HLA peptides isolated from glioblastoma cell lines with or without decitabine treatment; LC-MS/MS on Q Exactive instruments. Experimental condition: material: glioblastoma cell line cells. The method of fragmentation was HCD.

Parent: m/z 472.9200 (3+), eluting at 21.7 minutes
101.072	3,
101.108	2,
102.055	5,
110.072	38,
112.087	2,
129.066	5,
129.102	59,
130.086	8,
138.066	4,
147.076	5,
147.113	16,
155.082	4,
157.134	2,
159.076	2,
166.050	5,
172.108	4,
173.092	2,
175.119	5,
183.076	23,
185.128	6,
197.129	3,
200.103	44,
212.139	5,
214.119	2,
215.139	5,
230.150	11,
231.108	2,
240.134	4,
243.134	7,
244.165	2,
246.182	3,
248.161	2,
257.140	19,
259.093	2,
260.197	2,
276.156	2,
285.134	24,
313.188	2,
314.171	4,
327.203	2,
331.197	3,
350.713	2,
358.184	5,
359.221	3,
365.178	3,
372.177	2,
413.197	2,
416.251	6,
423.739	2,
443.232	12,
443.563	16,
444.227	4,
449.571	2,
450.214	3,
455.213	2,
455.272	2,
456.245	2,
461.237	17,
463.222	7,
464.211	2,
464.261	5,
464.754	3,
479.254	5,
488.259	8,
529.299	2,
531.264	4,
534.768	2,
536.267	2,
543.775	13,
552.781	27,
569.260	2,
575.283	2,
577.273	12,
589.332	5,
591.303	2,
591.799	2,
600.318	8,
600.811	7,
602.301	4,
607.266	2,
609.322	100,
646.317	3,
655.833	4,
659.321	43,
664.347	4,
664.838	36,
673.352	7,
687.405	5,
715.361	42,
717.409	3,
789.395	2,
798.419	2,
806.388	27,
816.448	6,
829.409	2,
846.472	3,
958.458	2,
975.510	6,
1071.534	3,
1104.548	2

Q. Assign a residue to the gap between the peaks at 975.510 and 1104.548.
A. The gap amounts to 129.038; the matching residue is glutamate (E) at residue mass 129.043.

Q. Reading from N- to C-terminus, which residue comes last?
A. It is lysine (K).

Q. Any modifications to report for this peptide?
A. No modifications to list.

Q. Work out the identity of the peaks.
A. 101.07 (Imm-Q) | 101.11 (Imm-K) | 102.06 (Imm-E) | 129.10 (y1-H2O) | 130.09 (y1-NH3) | 147.11 (y1) | 172.11 (a2) | 183.08 (b2-NH3) | 200.10 (b2) | 215.14 (internal IE-CO) | 243.13 (internal IE) | 259.09 (internal EE) | 276.16 (y2) | 313.19 (b3) | 372.18 (internal IEE) | 423.74 (y7^2) | 461.24 (y4) | 479.25 (y8-H2O^2) | 488.26 (y8^2) | 543.78 (y9-H2O^2) | 552.78 (y9^2) | 589.33 (y5) | 600.32 (y10-H2O^2) | 600.81 (y10-NH3^2) | 609.32 (y10^2) | 664.35 (y11-H2O^2) | 664.84 (y11-NH3^2) | 673.35 (y11^2) | 846.47 (y7) | 975.51 (y8) | 1104.55 (y9)

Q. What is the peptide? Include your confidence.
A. {"AQIEEEKKNAEK": "90%"}